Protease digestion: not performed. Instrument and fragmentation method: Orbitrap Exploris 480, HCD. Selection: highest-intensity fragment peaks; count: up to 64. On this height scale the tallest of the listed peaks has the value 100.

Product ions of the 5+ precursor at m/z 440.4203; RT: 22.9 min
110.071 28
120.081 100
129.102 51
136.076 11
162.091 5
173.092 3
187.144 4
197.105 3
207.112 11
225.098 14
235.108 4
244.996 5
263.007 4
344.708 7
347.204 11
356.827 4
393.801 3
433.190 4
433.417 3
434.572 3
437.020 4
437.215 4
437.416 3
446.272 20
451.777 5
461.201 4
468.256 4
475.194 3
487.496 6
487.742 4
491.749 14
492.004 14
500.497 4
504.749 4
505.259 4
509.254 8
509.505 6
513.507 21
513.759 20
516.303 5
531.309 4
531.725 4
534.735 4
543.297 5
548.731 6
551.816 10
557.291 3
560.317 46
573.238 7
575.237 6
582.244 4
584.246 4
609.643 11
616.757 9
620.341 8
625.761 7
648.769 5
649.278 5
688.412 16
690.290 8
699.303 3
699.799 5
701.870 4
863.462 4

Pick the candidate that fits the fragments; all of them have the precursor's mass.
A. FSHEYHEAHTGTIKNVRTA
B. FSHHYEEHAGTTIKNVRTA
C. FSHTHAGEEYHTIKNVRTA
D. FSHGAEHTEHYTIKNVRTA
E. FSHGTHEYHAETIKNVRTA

Best fit: E
Ion types: b and y; matched: 10 for A, 10 for B, 10 for C, 10 for D and 17 for E.

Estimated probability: 99%
Interpreted peaks:
| m/z | ion |
|---|---|
| 120.08 | F immonium |
| 560.32 | y5 |
| 110.07 | H immonium |
| 446.27 | y4 |
| 688.41 | y6 |
| 225.10 | int(SH) |
| 347.20 | y3 |
| 609.64 | y16^3 |
| 207.11 | a2 |
| 136.08 | Y immonium |
| 551.82 | y10^2 |
| 620.34 | y11^2 |
| 690.29 | b12-H2O^2 |
| 344.71 | y6^2 |
| 548.73 | b9^2 |
| 575.24 | b10-H2O^2 |
| 649.28 | b6-H2O |
| 516.30 | y9^2 |
| 451.78 | y8^2 |
| 648.77 | b11^2 |
| 543.30 | y5-NH3 |
| 699.80 | b12^2+i |
| 701.87 | y12^2 |
| 468.26 | y12^3 |
| 584.25 | b10^2 |
| 235.11 | b2 |
| 437.02 | precursor-NH3^5 |
| 699.30 | b12^2 |
| 197.11 | int(SH-CO) |
| 173.09 | y2-H2O |